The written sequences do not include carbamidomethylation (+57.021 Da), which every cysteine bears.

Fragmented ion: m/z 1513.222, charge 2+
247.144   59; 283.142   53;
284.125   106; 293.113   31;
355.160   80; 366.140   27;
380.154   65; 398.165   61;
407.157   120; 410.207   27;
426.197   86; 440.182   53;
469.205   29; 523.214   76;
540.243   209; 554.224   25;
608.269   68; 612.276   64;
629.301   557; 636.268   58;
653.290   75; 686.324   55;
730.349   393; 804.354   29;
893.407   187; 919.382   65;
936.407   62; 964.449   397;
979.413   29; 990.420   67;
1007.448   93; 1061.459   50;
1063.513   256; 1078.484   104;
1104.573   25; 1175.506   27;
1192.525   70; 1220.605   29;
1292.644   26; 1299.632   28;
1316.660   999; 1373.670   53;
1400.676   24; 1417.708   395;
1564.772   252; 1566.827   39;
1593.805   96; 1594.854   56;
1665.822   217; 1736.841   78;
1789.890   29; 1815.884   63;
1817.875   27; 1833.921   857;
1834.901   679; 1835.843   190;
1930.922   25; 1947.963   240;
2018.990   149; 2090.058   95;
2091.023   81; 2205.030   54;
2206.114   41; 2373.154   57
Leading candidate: VFYENPADAANPATFTPGVVAYTPNNER
Confidence: 0.99
Alternatives: none found
Modifications: none
Theoretical neutral mass: 3024.4254 Da
Intensity explained: 79%
Bonds covered: 17 of 27
From protein: Carboxypeptidase regulatory-like domain-containing protein (DPMN_005284, A0A9D4MSY7)
Position in protein: 429-456
Organism: Dreissena polymorpha
Measured neutral mass: 3024.429 Da
Peaks accounted for:
247.144,b2
283.142,internal-NPA
284.125,internal-PAD
293.113,internal-YE
355.160,internal-PADA
398.165,internal-NPAD
407.157,internal-YEN
410.207,b3
426.197,internal-PADAA
440.182,internal-FYE
540.243,internal-PADAAN
554.224,internal-FYEN
612.276,y5-NH3
629.301,y5
636.268,b5-NH3
653.290,b5
730.349,y6
804.354,b7-NH3
893.407,y7
919.382,b8-NH3
936.407,b8
964.449,y8
990.420,b9-NH3
1007.448,b9
1061.459,b10-NH3
1063.513,y9
1078.484,b10
1175.506,b11-NH3
1192.525,b11
1299.632,y12-NH3
1316.660,y12
1400.676,y13-NH3
1417.708,y13
1564.772,y14
1665.822,y15
1736.841,y16
1815.884,y17-H2O
1833.921,y17
1930.922,y18-NH3
1947.963,y18
2018.990,y19
2373.154,y23

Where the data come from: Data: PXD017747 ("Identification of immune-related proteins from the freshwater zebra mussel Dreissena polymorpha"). Species of origin: Dreissena polymorpha. Proteolytic enzyme: trypsin. Spectra were acquired on Q Exactive HF.